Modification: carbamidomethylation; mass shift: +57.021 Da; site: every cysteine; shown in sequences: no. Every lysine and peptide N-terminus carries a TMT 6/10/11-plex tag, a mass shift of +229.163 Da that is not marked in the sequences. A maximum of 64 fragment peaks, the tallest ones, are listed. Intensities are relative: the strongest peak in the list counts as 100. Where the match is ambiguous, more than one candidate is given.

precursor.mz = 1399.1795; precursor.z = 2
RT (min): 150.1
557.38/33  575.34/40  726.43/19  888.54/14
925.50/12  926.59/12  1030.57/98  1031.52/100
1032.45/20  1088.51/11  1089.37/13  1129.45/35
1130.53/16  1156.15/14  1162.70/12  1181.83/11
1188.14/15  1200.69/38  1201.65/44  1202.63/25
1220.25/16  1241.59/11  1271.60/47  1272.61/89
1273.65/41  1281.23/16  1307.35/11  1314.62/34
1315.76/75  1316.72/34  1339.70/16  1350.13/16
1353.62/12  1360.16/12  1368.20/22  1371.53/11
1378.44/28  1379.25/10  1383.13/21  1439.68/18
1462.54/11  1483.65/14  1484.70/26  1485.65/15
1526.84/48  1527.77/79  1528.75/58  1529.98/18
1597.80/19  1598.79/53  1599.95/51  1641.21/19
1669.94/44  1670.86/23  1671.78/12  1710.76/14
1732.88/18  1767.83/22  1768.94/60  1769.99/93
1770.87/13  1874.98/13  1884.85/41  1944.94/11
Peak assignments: 557.38 (b3-H2O) | 575.34 (b3) | 925.50 (y9) | 1030.57 (b7) | 1088.51 (y10) | 1129.45 (b8) | 1130.53 (b8 M+1) | 1200.69 (b9) | 1201.65 (y11) | 1202.63 (y11 M+1) | 1220.25 (y23^2+) | 1271.60 (b10) | 1314.62 (y12) | 1483.65 (b12) | 1526.84 (y14) | 1597.80 (y15) | 1767.83 (y17)
First choice: ESEPGWDVAAPDLLYAEGTAAYSR (prob. 90%)
Modifications: only the fixed ones | Elemental formula: C122[13C]4H186N29[15N]O42 | Mass error: -0.0 ppm | Share of listed intensity explained: 29% | Bonds covered: 10 of 23 | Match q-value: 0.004 | From protein: Prolyl 3-hydroxylase 1 (P3h1, Q3V1T4) | Position in protein: 26-49 | Measured neutral mass: 2796.344 Da

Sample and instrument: Taxon: Mus musculus. Sample details: strain: NIH3T3; material: cell lysate; extract: biotinylated 20(S)-hydroxycholesterol probe pulldown; method: TMT6plex labelling, real-time search. Proteins were cut into peptides with trypsin. Ions fragmented via CID. The fragment scans are low resolution (about ±0.5 m/z).